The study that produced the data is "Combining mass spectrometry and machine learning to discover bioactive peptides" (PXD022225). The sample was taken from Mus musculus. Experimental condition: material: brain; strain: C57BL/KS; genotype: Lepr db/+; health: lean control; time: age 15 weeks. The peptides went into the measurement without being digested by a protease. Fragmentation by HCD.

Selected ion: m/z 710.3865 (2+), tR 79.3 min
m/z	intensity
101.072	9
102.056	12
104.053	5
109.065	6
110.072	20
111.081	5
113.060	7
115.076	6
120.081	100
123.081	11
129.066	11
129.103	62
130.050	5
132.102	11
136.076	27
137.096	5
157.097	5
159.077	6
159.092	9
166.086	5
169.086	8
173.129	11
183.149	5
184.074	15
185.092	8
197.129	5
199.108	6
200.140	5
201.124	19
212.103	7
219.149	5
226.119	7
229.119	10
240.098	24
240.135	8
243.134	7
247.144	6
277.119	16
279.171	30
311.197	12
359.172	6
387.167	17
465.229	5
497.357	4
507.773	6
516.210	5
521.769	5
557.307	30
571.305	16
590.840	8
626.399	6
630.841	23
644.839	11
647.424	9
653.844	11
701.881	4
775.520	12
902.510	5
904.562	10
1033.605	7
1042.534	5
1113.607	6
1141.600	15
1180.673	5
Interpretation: [-17.0265]-QQFEEKRLVFL - near certain, 99%
PTMs: cyclisation to pyroglutamate on the N-terminus
Elemental formula: C67H102N16O18
Monoisotopic mass: 1418.7558 Da
Error: +1.9 ppm
Explained intensity: 47%
Bond coverage: 9 of 10
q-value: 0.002
From protein: Protein kinase C and casein kinase substrate in neurons protein 1 (Pacsin1, Q61644)
Position in protein: 232-242
Species: Mus musculus
Precursor neutral mass: 1418.758 Da
Assignments: immonium Q (101.072); immonium E (102.056); immonium F (120.081); y1 (132.102); a2 (212.103); int VF-CO (219.149); b2 (240.098); int VF (247.144); int FE (277.119); y2 (279.171); a3 (359.172); b3 (387.167); b7++ (465.229); int KRLV (497.357); b4 (516.210); b8++ (521.769); b9++ (571.305); y9++ (590.840); b10++ (644.839); y5 (647.424); y6 (775.520); y7 (904.562); y8 (1033.605); b8 (1042.534); a9 (1113.607); b9 (1141.600); y9 (1180.673)